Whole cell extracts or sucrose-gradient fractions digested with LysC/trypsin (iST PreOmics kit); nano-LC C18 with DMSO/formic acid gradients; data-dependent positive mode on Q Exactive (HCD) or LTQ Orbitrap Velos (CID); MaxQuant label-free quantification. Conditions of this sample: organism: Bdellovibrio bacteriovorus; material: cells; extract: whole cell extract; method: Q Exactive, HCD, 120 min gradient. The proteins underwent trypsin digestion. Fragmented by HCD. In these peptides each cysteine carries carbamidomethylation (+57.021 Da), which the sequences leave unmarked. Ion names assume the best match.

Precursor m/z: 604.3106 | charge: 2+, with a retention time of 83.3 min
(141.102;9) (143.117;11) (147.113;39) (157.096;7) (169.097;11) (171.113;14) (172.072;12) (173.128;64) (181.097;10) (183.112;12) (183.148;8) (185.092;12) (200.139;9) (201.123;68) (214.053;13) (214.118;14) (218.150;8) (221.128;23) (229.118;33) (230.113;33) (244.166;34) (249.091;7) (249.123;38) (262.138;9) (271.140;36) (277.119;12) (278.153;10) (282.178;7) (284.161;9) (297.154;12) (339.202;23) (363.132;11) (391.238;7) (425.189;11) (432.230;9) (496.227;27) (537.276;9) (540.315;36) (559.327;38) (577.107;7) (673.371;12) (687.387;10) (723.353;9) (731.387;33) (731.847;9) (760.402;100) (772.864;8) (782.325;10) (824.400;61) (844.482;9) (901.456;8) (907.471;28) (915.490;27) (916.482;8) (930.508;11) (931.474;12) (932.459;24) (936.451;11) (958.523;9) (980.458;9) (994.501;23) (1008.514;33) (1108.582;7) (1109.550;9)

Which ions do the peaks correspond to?
y1 at 147.11, y2 at 278.15, y3 at 425.19, y4 at 496.23, y6 at 723.35, y7 at 824.40, y9 at 994.50, b2 at 214.12, b3 at 271.14, y4-CH4SO at 432.23, y7-CH4SO at 760.40, y9-CH4SO at 930.51

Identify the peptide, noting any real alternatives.
1. VNGITNLAM[+15.9949]MK [0.90]
2. VNGITNLAMM[+15.9949]K [0.05]
The site of the modification is ambiguous.